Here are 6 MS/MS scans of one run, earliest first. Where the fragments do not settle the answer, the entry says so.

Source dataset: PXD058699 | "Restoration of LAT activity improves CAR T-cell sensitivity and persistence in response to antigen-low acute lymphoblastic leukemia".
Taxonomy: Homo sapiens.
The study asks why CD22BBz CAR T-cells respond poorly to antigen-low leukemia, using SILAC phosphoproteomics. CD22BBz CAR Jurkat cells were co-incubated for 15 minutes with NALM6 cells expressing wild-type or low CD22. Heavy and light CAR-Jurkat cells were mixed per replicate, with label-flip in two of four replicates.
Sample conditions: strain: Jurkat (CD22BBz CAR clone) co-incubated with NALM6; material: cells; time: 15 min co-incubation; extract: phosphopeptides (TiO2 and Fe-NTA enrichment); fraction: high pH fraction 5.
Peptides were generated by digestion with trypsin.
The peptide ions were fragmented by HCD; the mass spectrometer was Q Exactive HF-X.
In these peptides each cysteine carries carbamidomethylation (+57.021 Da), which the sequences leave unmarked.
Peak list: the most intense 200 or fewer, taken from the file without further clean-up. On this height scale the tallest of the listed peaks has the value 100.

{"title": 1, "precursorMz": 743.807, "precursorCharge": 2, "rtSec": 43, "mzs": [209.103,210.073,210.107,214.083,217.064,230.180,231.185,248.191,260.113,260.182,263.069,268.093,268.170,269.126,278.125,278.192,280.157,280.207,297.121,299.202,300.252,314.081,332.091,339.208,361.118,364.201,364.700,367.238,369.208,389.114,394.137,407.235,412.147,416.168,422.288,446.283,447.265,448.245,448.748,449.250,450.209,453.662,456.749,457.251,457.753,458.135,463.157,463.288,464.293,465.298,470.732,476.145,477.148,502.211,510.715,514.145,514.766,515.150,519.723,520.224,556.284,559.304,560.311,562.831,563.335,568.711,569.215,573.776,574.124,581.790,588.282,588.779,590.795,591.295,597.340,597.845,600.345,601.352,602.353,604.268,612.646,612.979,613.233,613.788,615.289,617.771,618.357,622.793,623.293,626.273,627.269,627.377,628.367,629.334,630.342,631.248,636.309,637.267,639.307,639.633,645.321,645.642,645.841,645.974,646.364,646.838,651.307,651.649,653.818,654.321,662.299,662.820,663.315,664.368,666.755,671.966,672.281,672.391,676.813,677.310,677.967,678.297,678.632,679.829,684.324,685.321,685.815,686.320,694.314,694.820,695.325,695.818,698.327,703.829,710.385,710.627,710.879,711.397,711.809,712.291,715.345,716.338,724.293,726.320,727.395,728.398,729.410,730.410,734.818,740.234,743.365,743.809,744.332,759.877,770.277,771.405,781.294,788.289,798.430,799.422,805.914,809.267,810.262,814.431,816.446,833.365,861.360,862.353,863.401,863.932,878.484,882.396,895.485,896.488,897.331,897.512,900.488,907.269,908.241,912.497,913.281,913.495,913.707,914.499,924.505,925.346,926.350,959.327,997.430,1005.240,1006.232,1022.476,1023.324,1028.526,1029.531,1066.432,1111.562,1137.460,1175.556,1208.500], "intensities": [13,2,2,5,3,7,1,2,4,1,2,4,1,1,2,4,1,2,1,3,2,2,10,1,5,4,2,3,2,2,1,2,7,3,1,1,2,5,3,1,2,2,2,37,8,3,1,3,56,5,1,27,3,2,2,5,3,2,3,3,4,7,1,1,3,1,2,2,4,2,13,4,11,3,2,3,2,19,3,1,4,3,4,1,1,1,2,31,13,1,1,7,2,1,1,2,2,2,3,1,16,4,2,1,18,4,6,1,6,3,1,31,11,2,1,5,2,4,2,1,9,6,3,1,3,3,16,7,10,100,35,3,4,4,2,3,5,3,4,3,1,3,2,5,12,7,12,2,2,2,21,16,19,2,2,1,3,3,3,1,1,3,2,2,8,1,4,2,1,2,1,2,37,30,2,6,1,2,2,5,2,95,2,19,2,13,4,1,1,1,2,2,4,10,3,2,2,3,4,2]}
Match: SGS[Phospho]M[Oxidation]DPSGAHPSVR[Label:13C(6)], firm, 98%
Modifications: phosphorylation on S3, oxidation on M4 and a heavy SILAC label on R14; Chemical formula: C49[13C]6H90N19O25PS; Intensity explained: 57%; Species: Homo sapiens
Assignments: y2 +VR[Label:13C(6)] (280.207) | y3 +S (367.238) | y4 +P (464.293) | y5 +H (601.352) | y6 +A (672.391) | y7 +G (729.410) | y8 +S (816.446) | y9 +P (913.495) | y9^2+ (457.251) | y10 +D (1028.526) | y10^2+ (514.766) | y11 +M[Oxidation] (1175.556) | y11^2+ (588.282) | b5 (574.124) | b10 (1023.324) | y4-18 (446.283) | y4-17 (447.265) | y7-18 (711.397) | y8-18 (798.430) | y8-17 (799.422) | y9-18 (895.485) | y9-18^2+ (448.245) | y11-64 (1111.562) | y11-64^2+ (556.284) | y12-98^2+ (622.793) | y13-98^2+ (651.307) | b3-98 (214.083) | b4-98 (361.118) | b5-98 (476.145) | b9-98 (788.289) | b10-98 (925.346) | b10-64 (959.327) | b13-98 (1208.500) | parent-98^2+ (694.820) | parent-64^2+ (711.809) | parent^2+ (743.809) | internal AH (209.103) | internal M[Oxidation]D (263.069) | internal PSGAH (450.209) | internal AH iso1 (210.107) | y9-18^2+ iso1 (448.748) | y9-18^2+ iso2 (449.250) | y9^2+ iso1 (457.753) | y4 iso1 (465.298) | b5-98 iso1 (477.148) | y11^2+ iso1 (588.779) | y5 iso1 (602.353) | y12-98^2+ iso1 (623.293) | parent-98^2+ iso1 (695.325) | y7 iso1 (730.410) | y9-18 iso1 (896.488) | y9 iso1 (914.499) | b10-98 iso1 (926.350) | y10 iso1 (1029.531)

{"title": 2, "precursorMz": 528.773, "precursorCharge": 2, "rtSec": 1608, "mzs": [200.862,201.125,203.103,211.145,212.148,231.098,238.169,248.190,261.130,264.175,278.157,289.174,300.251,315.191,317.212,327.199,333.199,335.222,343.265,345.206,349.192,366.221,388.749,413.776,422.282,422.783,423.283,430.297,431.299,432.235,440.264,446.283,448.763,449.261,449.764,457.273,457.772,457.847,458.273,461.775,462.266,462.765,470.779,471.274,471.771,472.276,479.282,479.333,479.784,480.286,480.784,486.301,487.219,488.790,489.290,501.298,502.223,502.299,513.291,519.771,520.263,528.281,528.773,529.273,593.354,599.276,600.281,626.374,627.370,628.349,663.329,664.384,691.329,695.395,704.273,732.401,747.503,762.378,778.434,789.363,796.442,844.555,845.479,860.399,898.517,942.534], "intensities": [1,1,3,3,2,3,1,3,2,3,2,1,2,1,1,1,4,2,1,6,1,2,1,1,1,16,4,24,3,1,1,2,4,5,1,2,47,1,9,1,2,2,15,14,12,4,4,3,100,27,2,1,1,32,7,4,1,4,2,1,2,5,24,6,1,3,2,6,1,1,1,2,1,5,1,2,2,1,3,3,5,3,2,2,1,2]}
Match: R[Label:13C(6)]TS[Phospho]LFANR[Label:13C(6)], firm, 98%
Modifications: a heavy SILAC label on R1, phosphorylation on S3 and a heavy SILAC label on R8; Chemical formula: C29[13C]12H70N15O15P; Intensity explained: 41%; Species: Homo sapiens
Assignments: y3 +ANR[Label:13C(6)] (366.221) | y4 +F (513.291) | y5 +L (626.374) | b2 +R[Label:13C(6)]T (264.175) | b5 +S[Phospho]LF (691.329) | b6 +A (762.378) | y2-17 (278.157) | y3-17 (349.192) | y6-98 (695.395) | y7-98 (796.442) | b3-98 (333.199) | b4-98 (446.283) | b5-98 (593.354) | b6-98 (664.384) | b7-98 (778.434) | parent-98^2+ (479.784) | parent-18^2+ (519.771) | parent-17^2+ (520.263) | parent^2+ (528.773) | parent-98^2+ iso1 (480.286) | parent-98^2+ iso2 (480.784) | parent^2+ iso1 (529.273)

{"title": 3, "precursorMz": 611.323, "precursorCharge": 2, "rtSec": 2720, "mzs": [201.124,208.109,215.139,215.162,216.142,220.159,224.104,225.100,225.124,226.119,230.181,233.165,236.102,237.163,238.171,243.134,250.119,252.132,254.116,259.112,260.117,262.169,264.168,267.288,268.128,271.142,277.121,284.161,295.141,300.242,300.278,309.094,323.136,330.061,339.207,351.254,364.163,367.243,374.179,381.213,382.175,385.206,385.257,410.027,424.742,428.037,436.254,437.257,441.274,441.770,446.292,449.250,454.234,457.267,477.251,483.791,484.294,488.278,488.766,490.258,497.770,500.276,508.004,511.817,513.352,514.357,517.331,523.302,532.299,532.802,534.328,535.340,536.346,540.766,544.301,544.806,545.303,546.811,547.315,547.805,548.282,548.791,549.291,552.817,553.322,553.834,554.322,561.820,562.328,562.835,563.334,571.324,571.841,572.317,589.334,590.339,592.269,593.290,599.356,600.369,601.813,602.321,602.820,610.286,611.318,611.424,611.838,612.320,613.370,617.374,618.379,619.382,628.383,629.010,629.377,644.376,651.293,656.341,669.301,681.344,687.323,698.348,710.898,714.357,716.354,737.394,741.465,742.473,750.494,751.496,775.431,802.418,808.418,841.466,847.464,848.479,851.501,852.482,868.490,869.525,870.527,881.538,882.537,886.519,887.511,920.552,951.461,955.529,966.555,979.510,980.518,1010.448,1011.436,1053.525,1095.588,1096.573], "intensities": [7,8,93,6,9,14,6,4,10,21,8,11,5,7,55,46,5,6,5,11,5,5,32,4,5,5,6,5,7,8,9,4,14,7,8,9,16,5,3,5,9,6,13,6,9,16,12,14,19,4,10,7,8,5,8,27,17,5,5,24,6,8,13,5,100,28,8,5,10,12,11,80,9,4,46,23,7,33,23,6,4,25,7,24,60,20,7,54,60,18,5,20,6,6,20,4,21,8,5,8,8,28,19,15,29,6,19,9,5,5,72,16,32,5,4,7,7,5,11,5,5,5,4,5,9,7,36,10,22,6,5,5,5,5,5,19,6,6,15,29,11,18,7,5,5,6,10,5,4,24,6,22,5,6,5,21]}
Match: ELMK[Label:2H(4)]T[Phospho]PSISK[Label:2H(4)], firm, 99%
Modifications: a SILAC label on K4, phosphorylation on T5 and a SILAC label on K10; Chemical formula: C49H81[2H]8N12O19PS; Intensity explained: 37%; Species: Homo sapiens
Assignments: y2 +SK[Label:2H(4)] (238.171) | y3 +I (351.254) | y5 +PS (535.340) | y6 +T[Phospho] (716.354) | y7 +K[Label:2H(4)] (848.479) | y7^2+ (424.742) | y8 +M (979.510) | y8^2+ (490.258) | y9^2+ +L (546.811) | b2 +EL (243.134) | b3 +M (374.179) | b5 +K[Label:2H(4)]T[Phospho] (687.323) | y2-18 (220.159) | y5-18 (517.331) | y6-98 (618.379) | y6-18 (698.348) | y7-98 (750.494) | y8-98 (881.538) | y8-98^2+ (441.274) | b2-18 (225.124) | b4-18 (488.278) | b5-98 (589.334) | b5-18 (669.301) | b8-98 (886.519) | a2 (215.139) | parent-98^2+ (562.328) | parent-18^2+ (602.321) | internal PSIS (385.206) | a2 iso1 (216.142) | y5 iso1 (536.346) | y9^2+ iso1 (547.315) | b5-98 iso1 (590.339) | parent-18^2+ iso1 (602.820) | y6-98 iso1 (619.382) | y7-98 iso1 (751.496) | y8-98 iso1 (882.537) | y8 iso1 (980.518)

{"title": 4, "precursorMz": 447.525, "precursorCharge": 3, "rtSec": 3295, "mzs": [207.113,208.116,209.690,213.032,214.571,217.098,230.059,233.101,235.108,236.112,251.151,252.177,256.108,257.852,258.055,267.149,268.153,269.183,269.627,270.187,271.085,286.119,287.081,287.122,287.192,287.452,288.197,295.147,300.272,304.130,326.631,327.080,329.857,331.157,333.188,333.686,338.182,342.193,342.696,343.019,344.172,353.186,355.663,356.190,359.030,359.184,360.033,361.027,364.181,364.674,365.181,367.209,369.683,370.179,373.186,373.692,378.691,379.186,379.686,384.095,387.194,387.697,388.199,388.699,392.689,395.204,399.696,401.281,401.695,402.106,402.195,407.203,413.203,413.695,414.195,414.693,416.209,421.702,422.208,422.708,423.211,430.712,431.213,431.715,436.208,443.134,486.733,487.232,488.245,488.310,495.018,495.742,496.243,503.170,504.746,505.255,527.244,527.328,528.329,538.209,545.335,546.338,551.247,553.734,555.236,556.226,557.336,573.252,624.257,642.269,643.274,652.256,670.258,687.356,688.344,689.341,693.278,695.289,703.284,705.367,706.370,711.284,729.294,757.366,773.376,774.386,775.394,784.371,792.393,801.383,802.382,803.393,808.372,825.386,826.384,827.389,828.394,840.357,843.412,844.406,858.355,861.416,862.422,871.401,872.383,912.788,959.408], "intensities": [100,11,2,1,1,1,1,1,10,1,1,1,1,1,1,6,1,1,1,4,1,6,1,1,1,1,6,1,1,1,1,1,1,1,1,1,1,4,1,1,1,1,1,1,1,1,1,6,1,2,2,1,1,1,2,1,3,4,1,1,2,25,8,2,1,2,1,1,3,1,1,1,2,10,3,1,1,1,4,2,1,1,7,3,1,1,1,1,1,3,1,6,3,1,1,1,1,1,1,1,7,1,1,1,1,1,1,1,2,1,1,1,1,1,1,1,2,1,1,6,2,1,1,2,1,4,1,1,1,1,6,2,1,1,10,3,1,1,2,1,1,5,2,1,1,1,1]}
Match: SFFSS[Phospho]CGSLHK[Label:2H(4)], firm, 98%
Modifications: phosphorylation on S5 and a SILAC label on K11; Chemical formula: C55H78[2H]4N15O20PS; Intensity explained: 57%; Species: Homo sapiens
Assignments: y2 +HK[Label:2H(4)] (288.197) | y3 +L (401.281) | y4 +S (488.310) | y5 +G (545.335) | y6 +C (705.367) | y6^2+ (353.186) | y9^2+ +FSS[Phospho] (553.734) | b2 +SF (235.108) | y2-18 (270.187) | y5-18 (527.328) | y6-18 (687.356) | y6-17 (688.344) | y7-98 (774.386) | y7-98^2+ (387.697) | y8-98 (861.416) | y8-98^2+ (431.213) | y9-98^2+ (504.746) | b2-18 (217.098) | a2 (207.113) | internal LH (251.151) | internal SLH (338.182) | internal FSS[Phospho]-18 (384.095) | internal GSLH (395.204) | internal FSS[Phospho] (402.106) | a2 iso1 (208.116) | b2 iso1 (236.112) | y7-98^2+ iso1 (388.199) | y7-98^2+ iso2 (388.699) | y8-98^2+ iso1 (431.715) | y5-18 iso1 (528.329) | y5 iso1 (546.338) | y6-17 iso1 (689.341) | y6 iso1 (706.370) | y7-98 iso1 (775.394) | y8-98 iso1 (862.422)

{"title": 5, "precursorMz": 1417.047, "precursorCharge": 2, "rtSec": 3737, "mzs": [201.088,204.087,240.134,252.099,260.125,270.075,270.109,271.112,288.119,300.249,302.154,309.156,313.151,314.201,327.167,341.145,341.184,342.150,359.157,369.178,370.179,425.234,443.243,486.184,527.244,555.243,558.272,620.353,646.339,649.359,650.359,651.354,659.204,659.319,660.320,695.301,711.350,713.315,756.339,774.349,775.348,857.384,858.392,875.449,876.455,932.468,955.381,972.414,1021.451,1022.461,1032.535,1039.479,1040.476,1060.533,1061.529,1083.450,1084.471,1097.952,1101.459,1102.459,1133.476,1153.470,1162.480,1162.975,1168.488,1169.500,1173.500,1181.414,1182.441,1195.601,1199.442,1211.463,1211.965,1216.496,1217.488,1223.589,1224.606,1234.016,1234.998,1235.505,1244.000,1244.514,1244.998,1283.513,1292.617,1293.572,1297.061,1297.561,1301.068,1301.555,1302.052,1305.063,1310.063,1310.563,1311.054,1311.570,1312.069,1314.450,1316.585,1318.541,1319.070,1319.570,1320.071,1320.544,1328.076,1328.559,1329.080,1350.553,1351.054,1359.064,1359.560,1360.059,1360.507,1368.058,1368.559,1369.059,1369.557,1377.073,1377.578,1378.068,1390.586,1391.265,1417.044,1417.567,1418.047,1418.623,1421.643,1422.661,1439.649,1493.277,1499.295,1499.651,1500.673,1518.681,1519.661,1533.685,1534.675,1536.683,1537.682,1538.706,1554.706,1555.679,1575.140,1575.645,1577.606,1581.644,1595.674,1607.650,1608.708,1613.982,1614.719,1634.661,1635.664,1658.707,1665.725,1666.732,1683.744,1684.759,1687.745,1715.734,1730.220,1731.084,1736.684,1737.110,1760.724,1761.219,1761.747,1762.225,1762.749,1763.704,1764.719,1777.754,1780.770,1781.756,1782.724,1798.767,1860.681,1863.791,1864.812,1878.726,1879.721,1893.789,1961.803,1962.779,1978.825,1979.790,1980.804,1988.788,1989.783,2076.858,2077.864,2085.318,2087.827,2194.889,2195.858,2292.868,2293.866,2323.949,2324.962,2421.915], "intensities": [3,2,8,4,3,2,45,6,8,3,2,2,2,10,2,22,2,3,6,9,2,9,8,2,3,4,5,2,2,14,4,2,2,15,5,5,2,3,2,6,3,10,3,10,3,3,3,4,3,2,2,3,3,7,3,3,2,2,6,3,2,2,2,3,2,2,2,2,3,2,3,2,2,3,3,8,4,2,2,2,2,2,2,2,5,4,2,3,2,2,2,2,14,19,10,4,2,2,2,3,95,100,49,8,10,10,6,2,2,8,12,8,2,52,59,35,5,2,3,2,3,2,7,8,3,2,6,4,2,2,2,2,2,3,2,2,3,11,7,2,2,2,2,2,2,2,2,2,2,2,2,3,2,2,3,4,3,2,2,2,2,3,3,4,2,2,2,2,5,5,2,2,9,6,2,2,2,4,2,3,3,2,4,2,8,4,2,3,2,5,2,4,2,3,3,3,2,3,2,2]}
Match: GLMAGGR[Label:13C(6)]PEGQYS[Phospho]EDEDT[Phospho]DTDEYK[Label:2H(4)], firm, 99%
Modifications: a heavy SILAC label on R7, phosphorylation on S13, phosphorylation on T18 and a SILAC label on K24; Chemical formula: C103[13C]6H161[2H]4N29O53P2S; Intensity explained: 34%; Species: Homo sapiens
Assignments: y2 +YK[Label:2H(4)] (314.201) | y3 +E (443.243) | y4 +D (558.272) | y5 +T (659.319) | y6 +D (774.349) | y9 +EDT[Phospho] (1199.442) | y10 +D (1314.450) | b3 +GLM (302.154) | b7 (649.359) | b9 +PE (875.449) | b10 +G (932.468) | b11 +Q (1060.533) | b12 +Y (1223.589) | b13 +S[Phospho] (1390.586) | b14 +E (1519.661) | b15 +D (1634.661) | b16 +E (1763.704) | b17 +D (1878.726) | y3-18 (425.234) | y6-18 (756.339) | y7-98 (857.384) | y8-98 (972.414) | y9-98 (1101.459) | y9-18 (1181.414) | y10-98 (1216.496) | y15-98 (1860.681) | y19-98^2+ (1153.470) | b13-98 (1292.617) | b14-98 (1421.643) | b15-98 (1536.683) | b16-98 (1665.725) | b17-98 (1780.770) | b21-98 (2292.868) | b22-98 (2421.915) | b22-98^2+ (1211.463) | a11 (1032.535) | a12 (1195.601) | parent-98^2+ (1368.058) | parent^2+ (1417.044) | b7 iso1 (650.359) | y5 iso1 (660.320) | y6 iso1 (775.348) | y7-98 iso1 (858.392) | b9 iso1 (876.455) | b11 iso1 (1061.529) | y9-98 iso1 (1102.459) | b22-98^2+ iso1 (1211.965) | y10-98 iso1 (1217.488) | parent-98^2+ iso1 (1368.559) | parent-98^2+ iso2 (1369.059) | parent-98^2+ iso3 (1369.557) | b15-98 iso1 (1537.682) | b15 iso1 (1635.664) | b16-98 iso1 (1666.732) | b16 iso1 (1764.719) | b17 iso1 (1879.721) | b21-98 iso1 (2293.866)

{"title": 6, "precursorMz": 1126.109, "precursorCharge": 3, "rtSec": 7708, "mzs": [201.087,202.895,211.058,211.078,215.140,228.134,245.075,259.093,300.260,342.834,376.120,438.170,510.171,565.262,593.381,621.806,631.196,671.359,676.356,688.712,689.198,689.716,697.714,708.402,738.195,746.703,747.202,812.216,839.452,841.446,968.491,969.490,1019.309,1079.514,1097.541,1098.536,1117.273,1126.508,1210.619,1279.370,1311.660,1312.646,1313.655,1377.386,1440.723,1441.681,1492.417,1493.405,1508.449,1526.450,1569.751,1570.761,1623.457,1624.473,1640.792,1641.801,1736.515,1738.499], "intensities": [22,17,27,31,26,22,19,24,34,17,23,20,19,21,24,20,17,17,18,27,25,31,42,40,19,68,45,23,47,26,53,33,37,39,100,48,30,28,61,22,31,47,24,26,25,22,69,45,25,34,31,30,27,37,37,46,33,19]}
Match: HADNS[Phospho]S[Phospho]DTEMEDMIAEETLEEMDSELLK[Label:2H(4)], tentative, 60%; or HADNS[Phospho]SDT[Phospho]EMEDMIAEETLEEMDSELLK[Label:2H(4)], speculative, 20%; or HADNSS[Phospho]DT[Phospho]EMEDMIAEETLEEMDSELLK[Label:2H(4)], speculative, 15%
Species: Homo sapiens
Assignments under the best match: y5 (593.381) | y6 +D (708.402) | y7 +M (839.452) | y8 +E (968.491) | y9 +E (1097.541) | y10 +L (1210.619) | y11 +T (1311.660) | y12 +E (1440.723) | y13 +E (1569.751) | y14 +A (1640.792) | b4 (438.170) | b9 (1117.273) | b11 +ME (1377.386) | b11^2+ (689.198) | b12 +D (1492.417) | b12^2+ (746.703) | b13 +M (1623.457) | b13^2+ (812.216) | b14 +I (1736.515) | y9-18 (1079.514) | b4-17^2+ (211.078) | b9-98 (1019.309) | b11-98 (1279.370) | b12-98^2+ (697.714) | b12-17^2+ (738.195) | internal AE (201.087) | internal TL (215.140) | internal ED (245.075) | internal EE (259.093) | internal MED (376.120) | b12^2+ iso1 (747.202) | y8 iso1 (969.490) | y9 iso1 (1098.536) | y13 iso1 (1570.761) | b13 iso1 (1624.473) | y14 iso1 (1641.801)